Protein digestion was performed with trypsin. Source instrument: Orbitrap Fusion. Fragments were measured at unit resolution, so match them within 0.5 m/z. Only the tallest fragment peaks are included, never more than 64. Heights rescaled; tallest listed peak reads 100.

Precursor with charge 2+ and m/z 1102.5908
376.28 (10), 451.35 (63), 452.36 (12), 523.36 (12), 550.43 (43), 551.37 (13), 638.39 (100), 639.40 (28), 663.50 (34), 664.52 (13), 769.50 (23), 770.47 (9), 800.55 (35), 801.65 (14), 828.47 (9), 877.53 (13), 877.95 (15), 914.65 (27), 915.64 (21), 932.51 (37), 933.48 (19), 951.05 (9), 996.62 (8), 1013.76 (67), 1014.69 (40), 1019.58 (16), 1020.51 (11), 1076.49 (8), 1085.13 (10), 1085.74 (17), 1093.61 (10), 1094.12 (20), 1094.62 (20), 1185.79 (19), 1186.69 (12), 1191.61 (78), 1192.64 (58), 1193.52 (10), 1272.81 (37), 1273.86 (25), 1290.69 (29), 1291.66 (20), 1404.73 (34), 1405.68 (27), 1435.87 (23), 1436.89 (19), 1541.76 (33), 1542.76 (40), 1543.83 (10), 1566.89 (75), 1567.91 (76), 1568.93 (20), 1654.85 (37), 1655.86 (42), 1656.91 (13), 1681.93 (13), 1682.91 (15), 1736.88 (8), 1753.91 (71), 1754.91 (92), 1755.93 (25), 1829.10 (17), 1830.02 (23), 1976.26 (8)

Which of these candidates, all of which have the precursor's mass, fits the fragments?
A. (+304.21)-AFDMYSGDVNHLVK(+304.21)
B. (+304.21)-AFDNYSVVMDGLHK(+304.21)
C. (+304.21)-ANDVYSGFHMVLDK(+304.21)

Answer: A
Ion types: b and y; matched: 26 for A, 11 for B and 8 for C.

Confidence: high
Peak identities: b1 376.28; y1 451.35; y1 M+1 452.36; b2 523.36; y2 550.43; y2 M+1 551.37; b3 638.39; b3 M+1 639.40; y3 663.50; y3 M+1 664.52; b4 769.50; b4 M+1 770.47; y4 800.55; y4 M+1 801.65; b13^2 877.53; y5 914.65; b5 932.51; b5 M+1 933.48; y6-NH3 996.62; y6 1013.76; y6 M+1 1014.69; b6 1019.58; b6 M+1 1020.51; b7 1076.49; p-H2O^2 1093.61; y8 1185.79; y8 M+1 1186.69; b8 1191.61; b8 M+1 1192.64; y9 1272.81; y9 M+1 1273.86; b9 1290.69; b9 M+1 1291.66; b10 1404.73; b10 M+1 1405.68; y10 1435.87; y10 M+1 1436.89; b11 1541.76; y11 1566.89; y11 M+1 1567.91; b12 1654.85; b12 M+1 1655.86; y12 1681.93; y12 M+1 1682.91; b13-NH3 1736.88; b13 1753.91; b13 M+1 1754.91; y13 1829.10; y13 M+1 1830.02